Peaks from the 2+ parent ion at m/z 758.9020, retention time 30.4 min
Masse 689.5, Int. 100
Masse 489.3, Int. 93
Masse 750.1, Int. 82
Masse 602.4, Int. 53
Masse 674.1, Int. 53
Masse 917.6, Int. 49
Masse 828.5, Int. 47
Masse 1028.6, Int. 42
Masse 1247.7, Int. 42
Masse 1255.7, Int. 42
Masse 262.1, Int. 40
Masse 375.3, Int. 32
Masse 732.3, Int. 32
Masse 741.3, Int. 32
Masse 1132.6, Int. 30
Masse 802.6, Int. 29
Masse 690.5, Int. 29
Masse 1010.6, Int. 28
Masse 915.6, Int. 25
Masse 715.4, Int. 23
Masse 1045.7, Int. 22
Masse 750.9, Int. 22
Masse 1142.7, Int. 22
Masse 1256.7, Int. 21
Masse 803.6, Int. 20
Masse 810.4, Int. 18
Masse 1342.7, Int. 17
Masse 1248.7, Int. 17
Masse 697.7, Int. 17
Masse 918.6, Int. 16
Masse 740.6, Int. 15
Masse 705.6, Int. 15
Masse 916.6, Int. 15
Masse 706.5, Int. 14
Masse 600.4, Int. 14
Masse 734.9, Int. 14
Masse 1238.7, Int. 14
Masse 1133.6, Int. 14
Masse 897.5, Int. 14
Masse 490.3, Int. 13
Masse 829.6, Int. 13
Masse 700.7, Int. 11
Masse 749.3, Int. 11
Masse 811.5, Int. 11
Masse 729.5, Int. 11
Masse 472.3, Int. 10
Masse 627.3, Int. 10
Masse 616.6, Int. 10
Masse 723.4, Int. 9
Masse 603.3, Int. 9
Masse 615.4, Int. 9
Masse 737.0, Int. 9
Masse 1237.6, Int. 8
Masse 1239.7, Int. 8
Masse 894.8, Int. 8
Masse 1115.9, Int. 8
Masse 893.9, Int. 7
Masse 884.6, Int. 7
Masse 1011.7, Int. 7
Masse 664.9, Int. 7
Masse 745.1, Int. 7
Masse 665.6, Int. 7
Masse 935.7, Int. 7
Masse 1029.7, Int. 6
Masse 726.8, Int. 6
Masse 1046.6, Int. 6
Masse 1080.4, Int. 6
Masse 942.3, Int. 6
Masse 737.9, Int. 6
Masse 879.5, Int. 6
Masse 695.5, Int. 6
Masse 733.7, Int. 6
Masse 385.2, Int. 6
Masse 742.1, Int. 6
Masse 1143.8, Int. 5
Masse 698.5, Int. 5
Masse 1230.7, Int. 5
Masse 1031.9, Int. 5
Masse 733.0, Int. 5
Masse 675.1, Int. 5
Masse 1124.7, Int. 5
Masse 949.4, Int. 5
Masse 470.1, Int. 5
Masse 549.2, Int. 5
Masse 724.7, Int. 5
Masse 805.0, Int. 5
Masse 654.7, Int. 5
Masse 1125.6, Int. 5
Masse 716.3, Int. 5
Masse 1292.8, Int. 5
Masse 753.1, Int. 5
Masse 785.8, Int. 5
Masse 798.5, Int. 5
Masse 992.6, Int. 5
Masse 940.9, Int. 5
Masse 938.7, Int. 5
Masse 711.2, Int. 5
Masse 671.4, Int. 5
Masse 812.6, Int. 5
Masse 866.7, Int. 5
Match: GLVDSQDLSLNISR
Posterior probability: 0.99
Modified residues: none
Formula: C63H109N19O24
Calculated monoisotopic mass: 1515.7893 Da
Mass error: +0.1 ppm
Explained intensity: 70%
Cleavages seen: 12 of 13
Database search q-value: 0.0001
Species: Eubacterium limosum
Precursor neutral mass: 1515.789 Da
Residues the ladder does not order: G1-L2
Marked peaks:
262.1,y2
375.3,y3
385.2,b4
472.3,b5
489.3,y4
490.3,y4+i
600.4,b6
602.4,y5
603.3,y5+i
671.4,y6-H2O
674.1,y12^2
689.5,y6
690.5,y6+i
715.4,b7
716.3,b7+i
750.1,precursor-H2O^2
802.6,y7
810.4,b8-H2O
828.5,b8
829.6,b8+i
897.5,b9-H2O
915.6,b9
916.6,b9+i
917.6,y8
918.6,y8+i
1010.6,b10-H2O
1028.6,b10
1029.7,b10+i
1045.7,y9
1046.6,y9+i
1124.7,b11-H2O
1132.6,y10
1133.6,y10+i
1142.7,b11
1143.8,b11+i
1230.7,y11-NH3
1237.6,b12-H2O
1238.7,b12-NH3
1239.7,b12-NH3+i
1247.7,y11
1248.7,y11+i
1255.7,b12
1256.7,b12+i
1342.7,b13

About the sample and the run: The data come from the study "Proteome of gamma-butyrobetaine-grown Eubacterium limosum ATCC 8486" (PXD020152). The analysed material came from Eubacterium limosum. Cells lysed (RIPA, urea/thiourea), TCA precipitated, reduced, alkylated, trypsin digested; online 2D LC (high-pH C18 in 8 fractions, then low-pH C18) on Orbitrap Fusion, data-dependent MS/MS. Experimental condition: strain: ATCC 8486; genome: CP019962.1; material: cells; treatment: gamma-butyrobetaine as growth substrate; dose: 50 mM; medium: defined anaerobic low salt medium. The proteins were cleaved with trypsin. MS used: Orbitrap Fusion. The fragment scans are low resolution (about ±0.5 m/z).